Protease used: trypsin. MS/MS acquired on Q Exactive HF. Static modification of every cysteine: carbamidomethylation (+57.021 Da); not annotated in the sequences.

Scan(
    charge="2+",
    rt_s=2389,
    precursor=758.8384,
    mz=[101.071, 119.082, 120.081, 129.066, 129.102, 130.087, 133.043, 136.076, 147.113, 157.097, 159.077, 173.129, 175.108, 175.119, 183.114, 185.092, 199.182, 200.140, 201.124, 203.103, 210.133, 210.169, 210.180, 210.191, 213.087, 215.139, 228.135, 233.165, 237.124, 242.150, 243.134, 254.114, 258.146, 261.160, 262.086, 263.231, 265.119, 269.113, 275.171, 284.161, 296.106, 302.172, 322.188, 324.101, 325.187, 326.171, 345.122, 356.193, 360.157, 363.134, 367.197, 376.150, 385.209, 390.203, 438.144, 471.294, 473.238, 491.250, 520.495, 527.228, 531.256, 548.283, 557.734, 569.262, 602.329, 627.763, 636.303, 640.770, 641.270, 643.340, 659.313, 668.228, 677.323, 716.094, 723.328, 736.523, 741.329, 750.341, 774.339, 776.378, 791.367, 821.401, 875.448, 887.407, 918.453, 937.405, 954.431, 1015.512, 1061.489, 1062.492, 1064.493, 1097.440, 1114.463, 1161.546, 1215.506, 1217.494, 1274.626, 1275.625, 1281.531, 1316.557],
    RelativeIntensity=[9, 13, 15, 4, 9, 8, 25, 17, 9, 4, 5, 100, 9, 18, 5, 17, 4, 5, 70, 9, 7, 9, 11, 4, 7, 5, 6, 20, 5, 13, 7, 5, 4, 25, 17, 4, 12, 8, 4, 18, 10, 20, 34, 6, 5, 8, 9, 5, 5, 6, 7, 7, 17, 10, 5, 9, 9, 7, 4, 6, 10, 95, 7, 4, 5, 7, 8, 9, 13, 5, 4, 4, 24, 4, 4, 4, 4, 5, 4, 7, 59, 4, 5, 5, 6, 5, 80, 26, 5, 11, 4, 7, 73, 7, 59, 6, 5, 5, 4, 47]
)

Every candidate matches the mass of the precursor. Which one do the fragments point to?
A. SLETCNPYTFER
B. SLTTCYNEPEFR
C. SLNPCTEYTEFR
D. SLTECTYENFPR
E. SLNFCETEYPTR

Best fit: B
The b and y ion matches total 3 for A, 12 for B, 4 for C, 5 for D and 3 for E.

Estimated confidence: very high
What each peak is: Imm-F = 120.081 | Imm-C(cam) = 133.043 | Imm-Y = 136.076 | a2 = 173.129 | int TT-CO = 175.108 | y1 = 175.119 | b2-H2O = 183.114 | int TT-H2O = 185.092 | b2 = 201.124 | int TT = 203.103 | int LT = 215.139 | int TC = 262.086 | b3-H2O = 284.161 | int CY-CO = 296.106 | b3 = 302.172 | y2 = 322.188 | int CY = 324.101 | int TTC-H2O = 345.122 | int TTC = 363.134 | b4-H2O = 385.209 | int CYN = 438.144 | y4-NH3 = 531.256 | y4 = 548.283 | y8++ = 557.734 | y5-H2O = 659.313 | y5 = 677.323 | y6-NH3 = 774.339 | y6 = 791.367 | y7-NH3 = 937.405 | y7 = 954.431 | y8-NH3 = 1097.440 | y8 = 1114.463 | y9 = 1215.506 | y10 = 1316.557